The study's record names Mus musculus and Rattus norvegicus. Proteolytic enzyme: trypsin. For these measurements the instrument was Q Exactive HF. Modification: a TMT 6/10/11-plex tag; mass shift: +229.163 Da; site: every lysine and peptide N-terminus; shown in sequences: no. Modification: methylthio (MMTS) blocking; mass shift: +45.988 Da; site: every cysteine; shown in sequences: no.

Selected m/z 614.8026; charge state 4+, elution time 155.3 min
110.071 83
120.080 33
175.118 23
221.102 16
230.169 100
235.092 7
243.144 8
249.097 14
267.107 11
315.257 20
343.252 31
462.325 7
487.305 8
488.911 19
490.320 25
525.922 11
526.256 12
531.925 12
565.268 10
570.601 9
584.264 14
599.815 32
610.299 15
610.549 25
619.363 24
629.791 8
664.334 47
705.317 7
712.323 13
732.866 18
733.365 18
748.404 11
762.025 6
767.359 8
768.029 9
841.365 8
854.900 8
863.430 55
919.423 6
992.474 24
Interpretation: LFEEDEHEKEQFCIR
Posterior probability: 0.99
PTMs: only the fixed ones
Formula: C102[13C]8H168N24[15N]2O33S2
Monoisotopic mass: 2455.1918 Da
Observed mass: 2455.181 Da
What each peak is: 175.118 -> y1 | 584.264 -> y4 | 712.323 -> y5 | 841.365 -> y6 | 599.815 -> y7^2 | 664.334 -> y8^2 | 732.866 -> y9^2 | 488.911 -> y9^3 | 531.925 -> y10^3 | 854.900 -> y11^2 | 919.423 -> y12^2 | 705.317 -> y14^3 | 343.252 -> b1 | 490.320 -> b2 | 619.363 -> b3 | 748.404 -> b4 | 863.430 -> b5 | 992.474 -> b6 | 565.268 -> b7^2 | 629.791 -> b8^2 | 315.257 -> a1 | 462.325 -> a2 | 610.299 -> p-18^4 | 610.549 -> p-17^4 | 249.097 -> int EH-18 | 267.107 -> int EH | 487.305 -> int EK | 110.071 -> immonium H | 120.080 -> immonium F | 230.169 -> whole tag | 733.365 -> y9^2+i